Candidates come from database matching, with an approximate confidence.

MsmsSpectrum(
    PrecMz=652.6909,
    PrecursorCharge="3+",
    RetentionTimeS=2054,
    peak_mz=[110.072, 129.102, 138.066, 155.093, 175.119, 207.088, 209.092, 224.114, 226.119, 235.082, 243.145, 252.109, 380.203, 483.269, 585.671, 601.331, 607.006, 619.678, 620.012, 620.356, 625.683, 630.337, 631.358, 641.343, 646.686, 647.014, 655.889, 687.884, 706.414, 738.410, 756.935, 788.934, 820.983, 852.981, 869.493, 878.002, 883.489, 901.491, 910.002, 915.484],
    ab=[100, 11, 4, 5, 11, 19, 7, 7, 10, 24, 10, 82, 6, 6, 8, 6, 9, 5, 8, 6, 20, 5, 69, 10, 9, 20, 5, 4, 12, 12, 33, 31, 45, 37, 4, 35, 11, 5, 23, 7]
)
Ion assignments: 175.119: y1+; 687.884: y11++; 738.410: y12++; 788.934: y13++; 852.981: y14++; 910.002: y15++; 607.006: y15+++; 252.109: b2+; 380.203: b3+; 483.269: y4-CH4SO+; 630.337: y5-CH4SO+; 655.889: y11-CH4SO++; 706.414: y12-CH4SO++; 756.935: y13-CH4SO++; 820.983: y14-CH4SO++; 878.002: y15-CH4SO++; 901.491: y15-NH3++; 235.082: b2-NH3+; 224.114: a2+; 631.358: precursor-CH4SO+++; 646.686: precursor-H2O+++; 647.014: precursor-NH3+++; 243.145: NK internal; 110.072: imm(H)
Peptide call: HNKTTAQVLIRFPM(+15.99)QR, probable
Modifications: oxidation on M14
Monoisotopic mass: 1955.0523 Da
Mass error: -0.7 ppm
Source protein: Aldo-keto reductase family 1 member B1 (AKR1B1, P15121)
Position in protein: 241-256
Precursor neutral mass: 1955.051 Da
Order not fixed by the main ion series: A6-Q15

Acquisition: The sample was taken from Homo sapiens. Protease: trypsin. The technique used to fragment the peptides was HCD.